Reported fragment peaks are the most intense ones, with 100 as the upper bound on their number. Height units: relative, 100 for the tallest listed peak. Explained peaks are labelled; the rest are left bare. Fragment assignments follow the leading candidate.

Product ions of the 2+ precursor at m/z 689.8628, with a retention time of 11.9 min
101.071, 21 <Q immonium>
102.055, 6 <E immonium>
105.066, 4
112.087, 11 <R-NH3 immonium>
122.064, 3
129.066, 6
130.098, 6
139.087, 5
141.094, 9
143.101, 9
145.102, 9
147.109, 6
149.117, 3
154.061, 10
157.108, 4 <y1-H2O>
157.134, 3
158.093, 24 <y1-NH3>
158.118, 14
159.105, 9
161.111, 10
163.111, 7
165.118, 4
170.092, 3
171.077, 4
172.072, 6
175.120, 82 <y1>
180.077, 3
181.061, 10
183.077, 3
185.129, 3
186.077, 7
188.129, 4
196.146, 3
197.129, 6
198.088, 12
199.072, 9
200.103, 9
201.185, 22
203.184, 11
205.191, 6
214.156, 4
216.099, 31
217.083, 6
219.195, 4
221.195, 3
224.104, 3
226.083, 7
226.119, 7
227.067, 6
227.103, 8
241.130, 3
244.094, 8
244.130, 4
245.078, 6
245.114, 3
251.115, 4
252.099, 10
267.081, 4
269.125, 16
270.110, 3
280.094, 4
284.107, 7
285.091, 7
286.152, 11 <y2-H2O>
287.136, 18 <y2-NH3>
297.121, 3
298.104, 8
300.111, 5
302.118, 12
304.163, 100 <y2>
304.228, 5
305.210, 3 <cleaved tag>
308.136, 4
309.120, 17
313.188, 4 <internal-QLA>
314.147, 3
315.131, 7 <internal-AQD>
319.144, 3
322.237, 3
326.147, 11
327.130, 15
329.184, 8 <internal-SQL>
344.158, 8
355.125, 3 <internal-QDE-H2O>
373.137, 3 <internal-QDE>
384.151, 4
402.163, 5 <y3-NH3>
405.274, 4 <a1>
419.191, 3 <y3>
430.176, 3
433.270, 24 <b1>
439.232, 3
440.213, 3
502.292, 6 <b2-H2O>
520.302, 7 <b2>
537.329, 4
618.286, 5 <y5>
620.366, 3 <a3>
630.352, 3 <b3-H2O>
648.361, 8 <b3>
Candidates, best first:
* [iTRAQ8plex]-QSQLAQDER [high, 99%]
Formula: C49[13C]7H95N18[15N]O21
Calculated monoisotopic mass: 1377.7155 Da
Mass error: -3.2 ppm
Intensity explained: 43%
Bonds covered: 7 of 8
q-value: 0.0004
Observed mass: 1377.711 Da

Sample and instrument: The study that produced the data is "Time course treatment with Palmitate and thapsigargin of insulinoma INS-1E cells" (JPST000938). Species: Rattus rattus. The sample: material: INS-1E insulinoma cells; strain: INS-1E. The digesting enzyme was trypsin. MS instrument: LTQ Orbitrap Velos | fragmentation: HCD.